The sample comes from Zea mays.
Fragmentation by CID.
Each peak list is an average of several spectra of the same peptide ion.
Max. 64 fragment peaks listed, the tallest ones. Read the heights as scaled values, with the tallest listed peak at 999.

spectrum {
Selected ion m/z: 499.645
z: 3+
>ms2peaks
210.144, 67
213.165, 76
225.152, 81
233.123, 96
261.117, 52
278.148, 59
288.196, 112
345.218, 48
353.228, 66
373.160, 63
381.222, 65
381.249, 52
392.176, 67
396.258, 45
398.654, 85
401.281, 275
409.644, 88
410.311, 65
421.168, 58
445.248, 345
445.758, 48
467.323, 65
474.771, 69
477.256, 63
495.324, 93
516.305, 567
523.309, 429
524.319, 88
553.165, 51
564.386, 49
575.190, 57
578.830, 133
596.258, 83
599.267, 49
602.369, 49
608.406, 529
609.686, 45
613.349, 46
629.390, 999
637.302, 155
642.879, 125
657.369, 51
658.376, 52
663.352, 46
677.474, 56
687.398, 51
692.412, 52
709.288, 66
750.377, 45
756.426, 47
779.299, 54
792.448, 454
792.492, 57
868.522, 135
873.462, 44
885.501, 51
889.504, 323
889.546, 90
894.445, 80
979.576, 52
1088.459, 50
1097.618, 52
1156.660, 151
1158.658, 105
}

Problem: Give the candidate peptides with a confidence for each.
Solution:
1) LVKPGLPYLDIIR	secure, 99%

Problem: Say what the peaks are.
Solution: 233.123 internal PY-CO; 261.117 internal PY; 288.196 y2; 353.228 b7^2; 392.176 internal YLD; 396.258 internal KPGL; 401.281 y3; 445.248 y7^2; 445.758 y7^2 iso1; 467.323 a5; 495.324 b5; 516.305 y4; 578.830 y10^2; 608.406 b6; 629.390 y5; 642.879 y11^2; 692.412 y12^2; 792.448 y6; 868.522 b8; 889.504 y7; 1156.660 y10

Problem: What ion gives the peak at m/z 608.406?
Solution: m/z 608.406: b6, the first 6 residues (LVKPGL), charge 1+.

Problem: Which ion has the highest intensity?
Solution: Peak m/z 629.390 -> y5: the last 5 residues (LDIIR), charge 1+.

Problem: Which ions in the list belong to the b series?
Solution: b5, b6, b7 and b8.

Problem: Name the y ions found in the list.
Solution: y2, y3, y4, y5, y6, y7, y10, y11 and y12.